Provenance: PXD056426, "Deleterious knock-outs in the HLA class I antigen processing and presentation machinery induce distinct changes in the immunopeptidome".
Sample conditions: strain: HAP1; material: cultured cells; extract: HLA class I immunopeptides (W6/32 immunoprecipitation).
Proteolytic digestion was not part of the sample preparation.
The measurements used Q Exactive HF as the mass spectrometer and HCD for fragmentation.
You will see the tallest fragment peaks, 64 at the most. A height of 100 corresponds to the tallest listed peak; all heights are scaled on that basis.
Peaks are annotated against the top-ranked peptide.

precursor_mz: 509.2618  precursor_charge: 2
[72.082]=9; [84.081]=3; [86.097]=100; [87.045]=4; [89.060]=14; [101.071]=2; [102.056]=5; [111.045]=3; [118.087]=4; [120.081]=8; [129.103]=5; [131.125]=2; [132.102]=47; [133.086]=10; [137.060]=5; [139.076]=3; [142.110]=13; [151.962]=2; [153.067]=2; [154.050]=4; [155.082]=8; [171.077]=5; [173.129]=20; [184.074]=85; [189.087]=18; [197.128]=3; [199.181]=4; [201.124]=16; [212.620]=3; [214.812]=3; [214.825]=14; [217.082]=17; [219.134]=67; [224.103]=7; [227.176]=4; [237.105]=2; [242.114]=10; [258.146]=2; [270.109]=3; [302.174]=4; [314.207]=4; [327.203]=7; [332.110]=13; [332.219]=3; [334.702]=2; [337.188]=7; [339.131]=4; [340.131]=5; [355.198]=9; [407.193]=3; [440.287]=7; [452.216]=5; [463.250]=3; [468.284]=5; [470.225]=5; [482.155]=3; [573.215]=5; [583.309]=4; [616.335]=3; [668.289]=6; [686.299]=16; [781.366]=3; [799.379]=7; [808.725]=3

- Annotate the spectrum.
  132.102 [y1 +L], 219.134 [y2 +S], 332.219 [y3 +L], 217.082 [b2 +SE], 332.110 [b3 +D], 573.215 [b6 +PGS], 686.299 [b7 +L], 799.379 [b8 +L], 201.124 [y2-H2O], 314.207 [y3-H2O], 668.289 [b7-H2O], 781.366 [b8-H2O], 189.087 [a2], 155.082 [int. PG], 199.181 [int. LL-CO], 224.103 [int. PGS-H2O], 227.176 [int. LL], 242.114 [int. PGS], 258.146 [int. GSL], 270.109 [int. DPG], 355.198 [int. PGSL], 468.284 [int. PGSLL], 86.097 [Imm-L/I], 102.056 [Imm-E]

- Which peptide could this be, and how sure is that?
  SEDPGSLLSL (0.99)

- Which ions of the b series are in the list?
  b2, b3, b6, b7 and b8.